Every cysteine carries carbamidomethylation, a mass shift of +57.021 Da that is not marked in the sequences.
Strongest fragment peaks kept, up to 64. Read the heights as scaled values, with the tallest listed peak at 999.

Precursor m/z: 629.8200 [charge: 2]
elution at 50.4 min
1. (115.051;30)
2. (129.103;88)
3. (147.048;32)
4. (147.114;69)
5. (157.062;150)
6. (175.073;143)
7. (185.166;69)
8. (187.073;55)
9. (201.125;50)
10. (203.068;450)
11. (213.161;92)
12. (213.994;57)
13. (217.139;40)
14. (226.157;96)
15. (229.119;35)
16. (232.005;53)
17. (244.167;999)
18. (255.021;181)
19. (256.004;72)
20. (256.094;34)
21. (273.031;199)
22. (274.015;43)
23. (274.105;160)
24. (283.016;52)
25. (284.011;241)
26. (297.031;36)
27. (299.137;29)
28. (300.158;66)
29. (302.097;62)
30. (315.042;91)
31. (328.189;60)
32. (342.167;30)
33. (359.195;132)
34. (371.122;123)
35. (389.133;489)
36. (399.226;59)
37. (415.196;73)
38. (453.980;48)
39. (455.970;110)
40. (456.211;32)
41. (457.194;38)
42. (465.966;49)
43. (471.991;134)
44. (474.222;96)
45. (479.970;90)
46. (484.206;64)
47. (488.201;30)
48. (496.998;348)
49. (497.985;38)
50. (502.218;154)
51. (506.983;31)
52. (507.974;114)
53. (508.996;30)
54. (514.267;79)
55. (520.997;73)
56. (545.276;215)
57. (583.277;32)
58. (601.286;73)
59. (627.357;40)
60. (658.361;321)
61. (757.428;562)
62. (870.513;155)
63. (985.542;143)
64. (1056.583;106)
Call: SDADIVIWDPK
Reliability: high
Modified residues: none | Source protein: Dihydropyrimidinase (DPYS, Q14117) | Protein positions: 399-409 | Protein's organism: Homo sapiens | Observed mass: 1257.625 Da
Matched peaks: [(147.11, "y1"), (244.17, "y2"), (359.20, "y3"), (545.28, "y4"), (658.36, "y5"), (757.43, "y6"), (870.51, "y7"), (985.54, "y8"), (1056.58, "y9"), (203.07, "b2"), (274.11, "b3"), (389.13, "b4"), (502.22, "b5"), (601.29, "b6"), (129.10, "y1-H2O"), (226.16, "y2-H2O"), (342.17, "y3-NH3"), (256.09, "b3-H2O"), (371.12, "b4-H2O"), (484.21, "b5-H2O"), (583.28, "b6-H2O"), (175.07, "a2"), (474.22, "a5"), (185.17, "int. IV-CO"), (187.07, "int. DA"), (201.13, "int. DI-CO"), (213.16, "int. IV"), (229.12, "int. DI"), (300.16, "int. ADI"), (328.19, "int. DIV"), (399.23, "int. ADIV"), (514.27, "int. VIWD")]

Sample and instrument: Taxonomy: Homo sapiens. Fragmentation: HCD.